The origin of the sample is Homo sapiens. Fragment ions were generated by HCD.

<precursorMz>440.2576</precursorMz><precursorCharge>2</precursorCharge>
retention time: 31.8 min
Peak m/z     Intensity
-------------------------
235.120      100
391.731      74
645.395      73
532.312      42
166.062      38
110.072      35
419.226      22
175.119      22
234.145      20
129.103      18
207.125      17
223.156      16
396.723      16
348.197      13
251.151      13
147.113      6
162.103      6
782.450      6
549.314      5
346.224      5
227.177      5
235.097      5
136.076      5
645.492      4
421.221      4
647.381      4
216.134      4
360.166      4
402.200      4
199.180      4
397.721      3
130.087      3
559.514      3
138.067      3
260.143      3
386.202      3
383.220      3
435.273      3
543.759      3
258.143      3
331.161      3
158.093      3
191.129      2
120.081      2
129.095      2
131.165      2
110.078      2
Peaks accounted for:
y1: 147.113
y2: 234.145
y4: 419.226
y5: 532.312
y6: 645.395
y7: 782.450
y7^2+: 391.731
b2: 235.120
y1-H2O: 129.103
y1-NH3: 130.087
y2-H2O: 216.134
y3-NH3: 331.161
y4-NH3: 402.200
y5-NH3^2+: 258.143
y7-NH3^2+: 383.220
a2: 207.125
int. LL-CO: 199.180
int. HL-CO: 223.156
int. LL: 227.177
int. HL: 251.151
int. LANS: 386.202
int. HLLA: 435.273
immonium H: 110.072
Putative IDs: {"PHLLANSK": 0.99}
Calculated mass: 878.4974 Da
Bond coverage: 6 of 7
From protein: Adenosine deaminase (ADA, P00813)
Location: 104-111
Protein's organism: Homo sapiens
Measured neutral mass: 878.501 Da
Order not fixed by the main ion series: A5-N6